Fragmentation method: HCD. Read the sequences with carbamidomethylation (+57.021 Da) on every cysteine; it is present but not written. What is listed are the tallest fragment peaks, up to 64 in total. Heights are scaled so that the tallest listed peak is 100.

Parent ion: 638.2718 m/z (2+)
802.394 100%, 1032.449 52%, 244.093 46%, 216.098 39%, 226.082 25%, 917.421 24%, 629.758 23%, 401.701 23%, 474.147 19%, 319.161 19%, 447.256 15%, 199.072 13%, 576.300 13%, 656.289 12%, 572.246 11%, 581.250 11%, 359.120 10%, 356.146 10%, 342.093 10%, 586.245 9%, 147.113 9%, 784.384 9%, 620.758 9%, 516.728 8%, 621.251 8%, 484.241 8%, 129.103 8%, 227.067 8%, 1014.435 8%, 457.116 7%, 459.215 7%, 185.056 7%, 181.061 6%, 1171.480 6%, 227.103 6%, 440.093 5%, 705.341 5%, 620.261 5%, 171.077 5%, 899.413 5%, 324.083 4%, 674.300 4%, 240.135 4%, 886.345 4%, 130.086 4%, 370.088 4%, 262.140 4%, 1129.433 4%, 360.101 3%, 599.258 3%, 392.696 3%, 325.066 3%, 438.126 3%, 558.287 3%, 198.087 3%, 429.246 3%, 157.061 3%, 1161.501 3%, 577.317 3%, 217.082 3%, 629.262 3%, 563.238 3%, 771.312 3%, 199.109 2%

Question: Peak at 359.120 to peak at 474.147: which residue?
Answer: The peaks are 115.027 apart, matching aspartate (D) with residue mass 115.027.

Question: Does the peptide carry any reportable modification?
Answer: No, none to report.

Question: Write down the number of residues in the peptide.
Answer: Its length is 11 residues.

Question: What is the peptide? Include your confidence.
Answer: {"NEDDPEEKGDK": "very strong"}

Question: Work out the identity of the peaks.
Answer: y1 = 147.113 | y2 = 262.140 | y3 = 319.161 | y4 = 447.256 | y5 = 576.300 | y6 = 705.341 | y7 = 802.394 | y7 2+ = 401.701 | y8 = 917.421 | y8 2+ = 459.215 | y9 = 1032.449 | y9 2+ = 516.728 | y10 = 1161.501 | y10 2+ = 581.250 | b2 = 244.093 | b3 = 359.120 | b4 = 474.147 | b10 = 1129.433 | y1-H2O = 129.103 | y1-NH3 = 130.086 | y4-H2O = 429.246 | y5-H2O = 558.287 | y7-H2O = 784.384 | y7-H2O 2+ = 392.696 | y8-H2O = 899.413 | y9-H2O = 1014.435 | y10-H2O 2+ = 572.246 | b2-H2O = 226.082 | b2-NH3 = 227.067 | b3-NH3 = 342.093 | b4-NH3 = 457.116 | a2 = 216.098 | parent-H2O 2+ = 629.262 | parent-NH3 2+ = 629.758 | PE-CO internal = 199.109 | PE internal = 227.103 | PEE internal = 356.146 | EDD internal = 360.101 | PEEK internal = 484.241 | PEEKGD internal = 656.289

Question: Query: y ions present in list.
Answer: y1, y2, y3, y4, y5, y6, y7, y8, y9 and y10.